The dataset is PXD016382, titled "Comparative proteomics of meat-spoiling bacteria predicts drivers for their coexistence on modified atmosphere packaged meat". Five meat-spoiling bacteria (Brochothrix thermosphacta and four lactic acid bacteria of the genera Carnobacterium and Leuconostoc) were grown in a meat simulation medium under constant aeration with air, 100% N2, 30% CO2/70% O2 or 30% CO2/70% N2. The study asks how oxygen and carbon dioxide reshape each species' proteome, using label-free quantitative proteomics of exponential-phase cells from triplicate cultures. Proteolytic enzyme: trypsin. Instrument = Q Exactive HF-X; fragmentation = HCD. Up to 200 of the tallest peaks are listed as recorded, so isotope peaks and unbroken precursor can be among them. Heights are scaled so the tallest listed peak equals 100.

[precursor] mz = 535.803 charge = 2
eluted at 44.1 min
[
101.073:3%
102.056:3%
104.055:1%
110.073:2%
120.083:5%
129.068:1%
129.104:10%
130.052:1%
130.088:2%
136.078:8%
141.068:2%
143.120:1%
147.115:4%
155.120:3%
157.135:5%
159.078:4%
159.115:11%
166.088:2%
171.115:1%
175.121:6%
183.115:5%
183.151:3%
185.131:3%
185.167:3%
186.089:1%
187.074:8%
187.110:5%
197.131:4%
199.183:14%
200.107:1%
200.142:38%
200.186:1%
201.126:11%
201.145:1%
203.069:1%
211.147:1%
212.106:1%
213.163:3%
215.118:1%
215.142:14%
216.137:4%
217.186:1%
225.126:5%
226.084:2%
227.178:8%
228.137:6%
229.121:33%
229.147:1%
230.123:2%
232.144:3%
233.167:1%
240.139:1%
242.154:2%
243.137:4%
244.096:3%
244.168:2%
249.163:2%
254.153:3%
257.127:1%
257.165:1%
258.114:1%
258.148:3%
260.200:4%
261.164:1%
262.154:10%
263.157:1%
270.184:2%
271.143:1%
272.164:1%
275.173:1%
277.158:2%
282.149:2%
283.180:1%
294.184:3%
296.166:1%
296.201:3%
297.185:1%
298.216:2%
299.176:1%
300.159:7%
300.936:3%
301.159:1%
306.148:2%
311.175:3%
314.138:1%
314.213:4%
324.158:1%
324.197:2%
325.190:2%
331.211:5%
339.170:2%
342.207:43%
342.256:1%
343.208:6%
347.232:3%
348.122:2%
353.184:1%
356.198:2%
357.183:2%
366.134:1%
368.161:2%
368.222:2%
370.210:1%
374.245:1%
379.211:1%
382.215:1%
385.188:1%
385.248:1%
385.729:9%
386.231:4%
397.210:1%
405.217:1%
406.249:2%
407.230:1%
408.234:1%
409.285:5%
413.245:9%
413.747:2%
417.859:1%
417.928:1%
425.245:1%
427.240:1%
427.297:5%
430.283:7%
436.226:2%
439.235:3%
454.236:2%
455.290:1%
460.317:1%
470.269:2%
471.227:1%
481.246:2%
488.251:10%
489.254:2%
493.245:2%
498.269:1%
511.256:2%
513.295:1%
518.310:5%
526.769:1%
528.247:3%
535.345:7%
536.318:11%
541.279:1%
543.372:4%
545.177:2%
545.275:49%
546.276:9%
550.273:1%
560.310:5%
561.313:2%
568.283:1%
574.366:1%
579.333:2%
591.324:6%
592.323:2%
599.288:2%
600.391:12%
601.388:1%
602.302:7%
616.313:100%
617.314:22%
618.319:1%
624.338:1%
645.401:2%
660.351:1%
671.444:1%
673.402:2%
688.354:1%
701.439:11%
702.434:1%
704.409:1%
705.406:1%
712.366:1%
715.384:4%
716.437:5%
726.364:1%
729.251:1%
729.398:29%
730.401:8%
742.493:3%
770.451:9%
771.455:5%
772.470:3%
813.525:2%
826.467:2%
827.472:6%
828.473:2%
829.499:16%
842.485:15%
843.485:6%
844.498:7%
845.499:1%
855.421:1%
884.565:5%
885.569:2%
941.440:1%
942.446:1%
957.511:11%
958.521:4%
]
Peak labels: [(101.073, "internal AG-CO"), (102.056, "Imm-E"), (129.068, "internal AG"), (157.135, "internal IA-CO"), (175.121, "y_1"), (185.131, "internal IA"), (199.183, "internal LI-CO"), (200.186, "internal LI-CO 13C"), (201.126, "a_2"), (227.178, "internal LI"), (229.121, "b_2"), (230.123, "b_2 13C"), (242.154, "internal IAG"), (262.154, "y_2"), (263.157, "y_2 13C"), (298.216, "internal LIA"), (314.138, "internal PES"), (314.213, "a_3"), (324.197, "b_3-H2O"), (342.207, "b_3"), (343.208, "b_3 13C"), (356.198, "y_7-H2O++"), (413.245, "internal DLIA"), (427.297, "a_4"), (455.290, "b_4"), (471.227, "y_4-NH3"), (488.251, "y_4"), (489.254, "y_4 13C"), (528.247, "y_5-NH3"), (545.275, "y_5"), (546.276, "y_5 13C"), (599.288, "y_6-NH3"), (616.313, "y_6"), (617.314, "y_6 13C"), (618.319, "y_6 13C2"), (712.366, "y_7-NH3"), (729.398, "y_7"), (730.401, "y_7 13C"), (842.485, "y_8"), (843.485, "y_8 13C"), (957.511, "y_9"), (958.521, "y_9 13C")]
Candidate sequences: {"IDLIAGPESR": 0.99}
Share of listed intensity explained: 48% | Backbone bonds with an ion: 8 of 9 | Measured neutral mass: 1069.591 Da
Likely co-fragmented peptide: ELGATGLVVGR, 2+, precursor 536.32. Ions: y_2 232.144, b_2 243.137, b_3 300.159, y_3 331.211, y_4 430.283, y_5 543.372, y_6 600.391, y_7 701.439, y_9 829.499